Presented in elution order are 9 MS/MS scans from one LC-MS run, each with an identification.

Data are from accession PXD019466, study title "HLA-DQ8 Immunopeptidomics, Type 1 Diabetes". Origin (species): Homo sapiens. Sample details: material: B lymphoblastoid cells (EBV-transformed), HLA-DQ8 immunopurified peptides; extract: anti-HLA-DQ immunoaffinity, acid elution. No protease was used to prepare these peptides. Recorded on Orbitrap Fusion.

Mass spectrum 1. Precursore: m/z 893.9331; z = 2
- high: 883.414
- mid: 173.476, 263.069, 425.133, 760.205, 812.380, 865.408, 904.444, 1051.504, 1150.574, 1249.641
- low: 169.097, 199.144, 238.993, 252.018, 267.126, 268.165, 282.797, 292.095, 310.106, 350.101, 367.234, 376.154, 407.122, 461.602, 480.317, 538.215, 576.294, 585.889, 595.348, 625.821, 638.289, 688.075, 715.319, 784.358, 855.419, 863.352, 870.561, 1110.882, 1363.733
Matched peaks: y3+ +M(+15.99)SG at 310.106, y4+ +D at 425.133, y5+ +I at 538.215, y9+ at 904.444, b2+ +AP at 169.097, b9+ at 883.414, b11+ +PA at 1051.504, b12+ +V at 1150.574, b13+ +V at 1249.641, y3-H2O+ at 292.095, y4-H2O+ at 407.122, b9-H2O+ at 865.408, a9+ at 855.419, int VV at 199.144, int DM(+15.99) at 263.069, int VPA at 268.165, int DM(+15.99)S at 350.101, int VPAV at 367.234, int IDM(+15.99) at 376.154, int PAVVI at 480.317, int PAVVID at 595.348
Possible identities: {"APKGDEEGVPAVVIDM(+15.99)SG": "90%"}
Elemental formula: C75H123N19O29S
Mass error: +3.4 ppm
Protein: Plastin-2 (LCP1, P13796)
Residues whose order the peaks leave open: A1-P2, K3-V9, P10-A11, M16-G18

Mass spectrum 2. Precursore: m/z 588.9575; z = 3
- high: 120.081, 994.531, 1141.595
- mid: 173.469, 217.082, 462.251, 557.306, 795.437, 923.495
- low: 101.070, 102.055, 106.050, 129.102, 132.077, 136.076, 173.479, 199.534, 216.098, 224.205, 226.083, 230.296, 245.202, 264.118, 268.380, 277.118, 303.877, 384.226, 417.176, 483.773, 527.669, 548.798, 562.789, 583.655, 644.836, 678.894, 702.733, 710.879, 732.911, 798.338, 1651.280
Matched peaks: y1+ +S at 106.050, b7+ at 795.437, b8+ +Q at 923.495, b8++ at 462.251, b9+ +A at 994.531, b10+ +F at 1141.595, b11++ +F at 644.836, y2-H2O+ at 216.098, y2-NH3+ at 217.082, b10-NH3++ at 562.789, int FE at 277.118, immonium Q at 101.070, immonium E at 102.055, immonium F at 120.081
Possible identities: {"KTHLSEVQAFFENQS": "90%"}
Elemental formula: C78H117N21O26
Mass error: +1.6 ppm
Protein: Leucyl-cystinyl aminopeptidase (LNPEP, Q9UIQ6)
Residues whose order the peaks leave open: K1-V7, E12-Q14

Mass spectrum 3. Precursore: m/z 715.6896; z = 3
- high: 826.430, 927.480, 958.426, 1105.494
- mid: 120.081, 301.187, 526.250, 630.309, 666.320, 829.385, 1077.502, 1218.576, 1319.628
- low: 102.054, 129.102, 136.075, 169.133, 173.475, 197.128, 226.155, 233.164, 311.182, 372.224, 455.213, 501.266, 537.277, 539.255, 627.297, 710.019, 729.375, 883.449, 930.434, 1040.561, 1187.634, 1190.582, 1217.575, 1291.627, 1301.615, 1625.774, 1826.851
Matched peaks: y3+ +PKG at 301.187, y4+ +A at 372.224, y5+ +E at 501.266, y6+ +E at 630.309, y7+ +V at 729.375, y8+ +P at 826.430, y9+ +T at 927.480, y10+ +L at 1040.561, y11+ +F at 1187.634, b3+ +GPR at 311.182, b5+ +PE at 537.277, b6+ +E at 666.320, b7+ +Y at 829.385, b8+ +E at 958.426, b9+ +F at 1105.494, b10+ +L at 1218.576, b11+ +T at 1319.628, b11-H2O+ at 1301.615, b16-H2O+ at 1826.851, a8+ at 930.434, a9+ at 1077.502, a10+ at 1190.582, a11+ at 1291.627, int PV-CO at 169.133, int PV at 197.128, int PK at 226.155, int PVEE at 455.213, int PVEEA at 526.250, immonium E at 102.054, immonium F at 120.081, immonium Y at 136.075
Possible identities: {"GPRPEEYEFLTPVEEAPKG": "99%"}
Elemental formula: C97H145N23O32
Mass error: +2.0 ppm
Protein: Rho GDP-dissociation inhibitor 2 (ARHGDIB, P52566)
Residues whose order the peaks leave open: G1-R3, P4-E5, P17-G19

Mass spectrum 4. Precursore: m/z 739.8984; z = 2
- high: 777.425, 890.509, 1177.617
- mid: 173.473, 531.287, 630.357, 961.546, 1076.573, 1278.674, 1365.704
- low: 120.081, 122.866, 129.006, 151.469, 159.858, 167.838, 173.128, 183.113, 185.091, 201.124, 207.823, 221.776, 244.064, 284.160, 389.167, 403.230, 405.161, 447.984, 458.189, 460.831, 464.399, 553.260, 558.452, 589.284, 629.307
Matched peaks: y3+ +RDL at 403.230, y4+ +Q at 531.287, y5+ +V at 630.357, y6+ +F at 777.425, y7+ +I at 890.509, y8+ +A at 961.546, y10+ +TD at 1177.617, y11+ +T at 1278.674, y12+ +S at 1365.704, b2+ +IS at 201.124, b6+ at 589.284, b10+ at 1076.573, b2-H2O+ at 183.113, b3-H2O+ at 284.160, a2+ at 173.128, int TTDA at 389.167, int STTD at 405.161, immonium F at 120.081
Possible identities: {"ISTTDAIFVQRDL": "99%"}
Elemental formula: C65H107N17O22
Mass error: +3.1 ppm
Protein: Plasminogen activator inhibitor 1 (SERPINE1, P05121)
Residues whose order the peaks leave open: T4-D5, R11-L13

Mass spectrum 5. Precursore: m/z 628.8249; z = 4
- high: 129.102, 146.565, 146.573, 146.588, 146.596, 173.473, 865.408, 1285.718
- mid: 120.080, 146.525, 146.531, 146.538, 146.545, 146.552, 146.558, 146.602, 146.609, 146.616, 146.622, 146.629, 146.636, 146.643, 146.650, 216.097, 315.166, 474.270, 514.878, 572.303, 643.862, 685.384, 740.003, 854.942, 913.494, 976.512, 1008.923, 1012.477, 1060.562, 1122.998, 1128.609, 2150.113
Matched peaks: y3+ +PQA at 315.166, y5+ +EK at 572.303, y6+ +I at 685.384, y8+ +EV at 913.494, y9+ +F at 1060.562, y11+ +PK at 1285.718, y16++ at 976.512, y18+ +PT at 2150.113, b2+ +NT at 216.097, int PTFK at 474.270, immonium F at 120.080
Possible identities: {"NTFPTFKFEDPKFEVIEKPQA": "90%"}
Elemental formula: C119H174N26O34
Mass error: +0.8 ppm
Protein: ATP synthase peripheral stalk subunit F6, mitochondrial (ATP5PF, P18859)
Residues whose order the peaks leave open: N1-T2, P4-T5, F6-D10, P11-K12, E14-V15, E17-K18, P19-A21

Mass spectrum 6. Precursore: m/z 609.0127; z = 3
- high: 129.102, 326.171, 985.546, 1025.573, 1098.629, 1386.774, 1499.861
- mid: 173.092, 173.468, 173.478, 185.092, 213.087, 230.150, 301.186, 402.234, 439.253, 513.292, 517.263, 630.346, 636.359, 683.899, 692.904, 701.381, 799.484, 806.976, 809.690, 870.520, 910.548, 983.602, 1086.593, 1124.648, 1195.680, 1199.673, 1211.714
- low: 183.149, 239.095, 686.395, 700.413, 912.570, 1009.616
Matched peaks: y2+ +GP at 173.092, y3+ +K at 301.186, y4+ +T at 402.234, y5+ +D at 517.263, y6+ +L at 630.346, y7+ +A at 701.381, y13+ at 1386.774, y14+ +L at 1499.861, y15++ +I at 806.976, b2+ +DP at 213.087, b3+ +I at 326.171, b4+ +L at 439.253, b9+ at 1025.573, b9++ at 513.292, b10+ +V at 1124.648, b11+ +A at 1195.680, a2+ at 185.092, int TK at 230.150
Possible identities: {"DPILYRPVAVALDTKGP": "99%"}
Elemental formula: C84H137N21O24
Mass error: +1.0 ppm
Protein: Pyruvate kinase PKM (PKM, P14618)
Residues whose order the peaks leave open: D1-P2, Y5-A9, G16-P17

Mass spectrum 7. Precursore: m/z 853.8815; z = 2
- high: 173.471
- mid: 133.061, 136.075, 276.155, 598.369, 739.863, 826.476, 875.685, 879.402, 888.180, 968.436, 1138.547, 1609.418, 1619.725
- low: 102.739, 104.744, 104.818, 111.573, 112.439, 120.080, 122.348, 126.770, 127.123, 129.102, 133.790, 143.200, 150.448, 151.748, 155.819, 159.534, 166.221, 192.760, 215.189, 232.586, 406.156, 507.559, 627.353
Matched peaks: y1+ +N at 133.061, y4+ +SGE at 406.156, b8+ at 968.436, b10+ +VA at 1138.547, immonium F at 120.080, immonium Y at 136.075
Possible identities: {"KDEDGFLYVAYSGEN": "90%"}
Elemental formula: C76H107N17O28
Mass error: +0.8 ppm
Protein: Gamma-aminobutyric acid receptor-associated protein-like 2 (GABARAPL2, P60520)
Residues whose order the peaks leave open: K1-Y8, V9-A10, S12-E14

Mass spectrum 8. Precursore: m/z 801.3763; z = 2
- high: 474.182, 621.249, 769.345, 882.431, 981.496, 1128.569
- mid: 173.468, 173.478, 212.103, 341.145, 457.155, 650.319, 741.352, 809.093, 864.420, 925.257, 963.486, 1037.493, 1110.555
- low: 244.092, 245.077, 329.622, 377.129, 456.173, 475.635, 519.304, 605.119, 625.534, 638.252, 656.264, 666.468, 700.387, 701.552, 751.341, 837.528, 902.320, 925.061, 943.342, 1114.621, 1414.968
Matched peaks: y3+ +NED at 377.129, y4+ +P at 474.182, y5+ +F at 621.249, b7+ at 656.264, b8+ +I at 769.345, b9+ +L at 882.431, b10+ +V at 981.496, b11+ +F at 1128.569, y2-H2O+ at 245.077, y4-H2O+ at 456.173, y4-NH3+ at 457.155, b7-H2O+ at 638.252, b8-H2O+ at 751.341, b9-H2O+ at 864.420, b10-H2O+ at 963.486, b11-H2O+ at 1110.555, a8+ at 741.352, int PN at 212.103, int NE at 244.092, int PNE at 341.145
Possible identities: {"TDHGSTGILVFPNED": "90%"}
Elemental formula: C69H104N18O26
Mass error: +0.7 ppm
Protein: Legumain (LGMN, Q99538)
Residues whose order the peaks leave open: T1-G7, N13-D15

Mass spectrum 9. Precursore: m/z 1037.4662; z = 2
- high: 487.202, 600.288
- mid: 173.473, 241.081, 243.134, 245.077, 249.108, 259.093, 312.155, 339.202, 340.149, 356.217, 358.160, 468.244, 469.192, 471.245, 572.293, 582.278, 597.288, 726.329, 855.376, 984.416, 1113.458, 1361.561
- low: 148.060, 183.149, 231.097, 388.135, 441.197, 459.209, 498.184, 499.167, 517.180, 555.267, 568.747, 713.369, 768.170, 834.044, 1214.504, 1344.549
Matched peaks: y1+ +E at 148.060, y2+ +T at 249.108, y11+ at 1361.561, b2+ +ED at 245.077, b3+ +I at 358.160, b4+ +E at 487.202, b5+ +I at 600.288, b6+ +I at 713.369, y2-H2O+ at 231.097, b3-H2O+ at 340.149, b4-H2O+ at 469.192, b5-H2O+ at 582.278, a4+ at 459.209, a5+ at 572.293, int EE-H2O at 241.081, int IE at 243.134, int EE at 259.093, int PIQ at 339.202, int IEI at 356.217, int EEE at 388.135, int PIQE at 468.244, int DIEI at 471.245, int EEEE at 517.180, int PIQEE at 597.288, int PIQEEE at 726.329
Possible identities: {"EDIEIIPIQEEEEEETE": "90%"}
Elemental formula: C87H136N18O40
Mass error: +0.8 ppm
Protein: B-lymphocyte antigen CD20 (MS4A1, P11836)
Residues whose order the peaks leave open: E1-D2, P7-E15